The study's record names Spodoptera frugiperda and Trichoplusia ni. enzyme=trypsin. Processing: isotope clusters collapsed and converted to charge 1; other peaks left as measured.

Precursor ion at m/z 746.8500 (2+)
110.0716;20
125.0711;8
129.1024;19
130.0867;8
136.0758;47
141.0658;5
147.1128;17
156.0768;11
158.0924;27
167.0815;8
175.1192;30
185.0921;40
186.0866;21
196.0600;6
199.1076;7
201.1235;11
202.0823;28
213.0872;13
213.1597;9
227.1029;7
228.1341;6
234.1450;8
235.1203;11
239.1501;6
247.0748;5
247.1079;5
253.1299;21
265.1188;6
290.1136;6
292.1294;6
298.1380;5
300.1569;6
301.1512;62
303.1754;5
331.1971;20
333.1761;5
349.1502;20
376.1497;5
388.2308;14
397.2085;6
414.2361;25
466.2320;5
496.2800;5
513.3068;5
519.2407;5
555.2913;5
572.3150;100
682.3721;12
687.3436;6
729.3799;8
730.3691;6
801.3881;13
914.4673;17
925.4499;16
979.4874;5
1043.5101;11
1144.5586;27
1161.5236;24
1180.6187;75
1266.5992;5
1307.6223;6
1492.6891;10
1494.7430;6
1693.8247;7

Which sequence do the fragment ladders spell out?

With a charge of 2+, the precursor at m/z 746.8500 amounts to 1491.685 Da as a neutral molecule.

y series (read from the C-terminus; start 19.018, water plus a proton):
y1 175.1192: +156.1014 = R
y2 303.1754: +128.0562 = Q
y 572.3150: +269.1396 = a stretch that the mass alone does not identify
y 687.3436: +115.0286 = D
y 801.3881: +114.0445 = N
y 914.4673: +113.0792 = L/I
y 1043.5101: +129.0428 = E
y 1144.5586: +101.0485 = T
y 1307.6223: +163.0637 = Y
MH+ - last y ion: 185.07 = a gap that could be A + N, or G + Q

Starting from a proton (1.007), the b series reads from the N-terminus:
b2 186.0866: +185.0793 = a gap that could be A + N, or G + Q
b3 349.1502: +163.0636 = Y

From these steps alone: {185.0793}YTELND{269.1396}QR. L is written for L/I.

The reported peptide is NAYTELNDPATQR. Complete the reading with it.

The gap of 185.0793 is NA, calculated 185.080.
The gap of 269.1396 is PAT, calculated 269.138.
Calculated mass 1491.695 Da; observed 1491.685 Da.

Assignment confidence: 90%
Labelled peaks:
  175.1192 y1
  303.1754 y2
  572.3150 y5
  687.3436 y6
  801.3881 y7
  914.4673 y8
  1043.5101 y9
  1144.5586 y10
  1307.6223 y11
  186.0866 b2
  349.1502 b3
  555.2913 y5-NH3
  158.0924 a2
  301.1512 ATQ internal
  136.0758 imm Y